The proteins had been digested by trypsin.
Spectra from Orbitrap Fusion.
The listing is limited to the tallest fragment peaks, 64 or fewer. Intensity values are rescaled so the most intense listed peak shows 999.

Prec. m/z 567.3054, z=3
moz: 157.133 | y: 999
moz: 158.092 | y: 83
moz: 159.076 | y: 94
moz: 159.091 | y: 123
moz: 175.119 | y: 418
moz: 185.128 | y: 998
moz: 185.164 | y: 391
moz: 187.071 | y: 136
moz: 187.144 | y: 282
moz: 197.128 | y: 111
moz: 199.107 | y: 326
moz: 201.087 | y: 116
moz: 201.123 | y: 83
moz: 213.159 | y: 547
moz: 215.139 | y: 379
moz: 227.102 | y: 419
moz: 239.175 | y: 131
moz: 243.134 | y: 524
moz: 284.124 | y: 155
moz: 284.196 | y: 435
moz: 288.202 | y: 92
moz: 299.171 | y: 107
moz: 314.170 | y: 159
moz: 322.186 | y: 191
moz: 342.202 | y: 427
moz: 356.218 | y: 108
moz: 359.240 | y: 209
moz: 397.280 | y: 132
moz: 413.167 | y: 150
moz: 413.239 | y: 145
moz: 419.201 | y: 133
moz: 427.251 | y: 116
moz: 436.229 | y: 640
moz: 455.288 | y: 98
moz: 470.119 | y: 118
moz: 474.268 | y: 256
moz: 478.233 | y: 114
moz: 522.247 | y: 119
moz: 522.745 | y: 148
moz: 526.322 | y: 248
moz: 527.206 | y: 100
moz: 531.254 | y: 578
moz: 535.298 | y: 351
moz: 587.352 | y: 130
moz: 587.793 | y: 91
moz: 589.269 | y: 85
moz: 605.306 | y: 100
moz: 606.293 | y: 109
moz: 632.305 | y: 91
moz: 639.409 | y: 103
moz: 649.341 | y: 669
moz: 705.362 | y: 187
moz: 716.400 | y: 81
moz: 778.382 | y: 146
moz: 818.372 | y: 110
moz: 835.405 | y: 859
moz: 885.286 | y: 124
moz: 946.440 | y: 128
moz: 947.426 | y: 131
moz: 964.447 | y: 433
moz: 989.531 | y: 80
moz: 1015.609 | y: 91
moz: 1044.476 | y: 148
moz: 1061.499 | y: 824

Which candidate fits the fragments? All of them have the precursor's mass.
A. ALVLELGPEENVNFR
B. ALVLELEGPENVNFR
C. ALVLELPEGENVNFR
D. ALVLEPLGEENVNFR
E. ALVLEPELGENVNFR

It is C, ALVLELPEGENVNFR. b and y ions matched: 14 for A, 14 for B, 16 for C, 12 for D and 12 for E.

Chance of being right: 99%
Assignments: 157.133 [a2], 158.092 [y1-17], 159.076 [int. EG-28], 175.119 [y1], 185.128 [b2], 185.164 [int. LV-28], 187.071 [int. EG], 199.107 [int. PE-28], 213.159 [int. LV], 215.139 [int. LE-28], 227.102 [int. PE], 243.134 [int. LE], 284.124 [int. PEG], 284.196 [b3], 322.186 [y2], 342.202 [int. VLE], 356.218 [int. LEL], 397.280 [b4], 413.167 [int. PEGE], 419.201 [y3-17], 436.229 [y3], 455.288 [int. LVLE], 522.247 [y9-18^2], 522.745 [y9-17^2], 526.322 [b5], 527.206 [int. PEGEN], 531.254 [y9^2], 535.298 [y4], 587.793 [y10^2], 639.409 [b6], 649.341 [y5], 778.382 [y6], 818.372 [y7-17], 835.405 [y7], 946.440 [y8-18], 947.426 [y8-17], 964.447 [y8], 1044.476 [y9-17], 1061.499 [y9]